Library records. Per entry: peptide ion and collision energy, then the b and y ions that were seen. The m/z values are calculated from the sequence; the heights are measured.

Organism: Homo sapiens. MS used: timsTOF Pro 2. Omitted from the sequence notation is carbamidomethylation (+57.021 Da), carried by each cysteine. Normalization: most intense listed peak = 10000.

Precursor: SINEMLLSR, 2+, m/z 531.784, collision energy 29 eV
315.166 | 1362 "b3"
375.235 | 1055 "y3"
444.209 | 1912 "b4"
488.319 | 2000 "y4"
575.249 | 1648 "b5"
619.360 | 3164 "y5"
688.333 | 901 "b6"
748.402 | 1033 "y6"
862.445 | 10000 "y7"
975.529 | 1011 "y8"

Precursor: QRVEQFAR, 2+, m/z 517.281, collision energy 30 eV
246.156 | 2328 "y2"
285.167 | 5171 "b2"
393.224 | 5430 "y3"
513.278 | 1035 "b4"
521.283 | 4827 "y4"
641.337 | 4656 "b5"
650.326 | 5088 "y5"
749.394 | 10000 "y6"
788.405 | 3965 "b6"
859.442 | 6206 "b7"

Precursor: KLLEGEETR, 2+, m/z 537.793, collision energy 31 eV
242.186 | 658 "b2"
276.167 | 977 "y2"
355.270 | 702 "b3"
405.209 | 666 "y3"
484.313 | 686 "b4"
534.252 | 424 "y4"
541.334 | 218 "b5"
591.273 | 2925 "y5"
670.377 | 500 "b6"
720.316 | 5156 "y6"
799.420 | 815 "b7"
833.400 | 10000 "y7"
900.467 | 85 "b8"
946.484 | 4136 "y8"

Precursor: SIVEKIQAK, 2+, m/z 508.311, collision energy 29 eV
201.123 | 1234 "b2"
300.192 | 822 "b3"
346.208 | 1792 "y3"
429.234 | 1042 "b4"
459.293 | 1086 "y4"
557.329 | 1101 "b5"
587.388 | 3318 "y5"
670.413 | 1263 "b6"
716.430 | 4360 "y6"
798.472 | 720 "b7"
815.499 | 10000 "y7"
869.509 | 734 "b8"
928.583 | 661 "y8"

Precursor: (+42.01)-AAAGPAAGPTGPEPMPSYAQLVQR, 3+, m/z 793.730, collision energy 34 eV
256.129 | 4709 "b3"
303.178 | 3625 "y2"
313.151 | 3750 "b4"
402.246 | 3042 "y3"
410.203 | 3459 "b5"
439.248 | 3501 "y7 2+"
481.241 | 4375 "b6"
515.330 | 3042 "y4"
531.291 | 9834 "y9 2+"
552.278 | 6709 "b7"
609.299 | 3333 "b8"
643.389 | 4624 "y5"
645.337 | 10000 "y11 2+"
706.352 | 1833 "b9"
714.426 | 1750 "y6"
758.385 | 1875 "y13 2+"
786.896 | 2959 "y14 2+"
807.400 | 2208 "b10"
837.419 | 3208 "y15 2+"
864.421 | 1542 "b11"
877.489 | 2876 "y7"
885.946 | 3291 "y16 2+"
914.457 | 8706 "y17 2+"
949.975 | 3042 "y18 2+"
961.474 | 1166 "b12"
964.521 | 917 "y8"
985.494 | 4126 "y19 2+"
1034.020 | 7041 "y20 2+"
1061.574 | 6499 "y9"
1062.531 | 3792 "y21 2+"
1090.516 | 1875 "b13"
1098.049 | 2583 "y22 2+"
1187.569 | 2333 "b14"
1192.614 | 1250 "y10"
1289.667 | 2250 "y11"
1318.610 | 458 "b15"
1418.710 | 1459 "y12"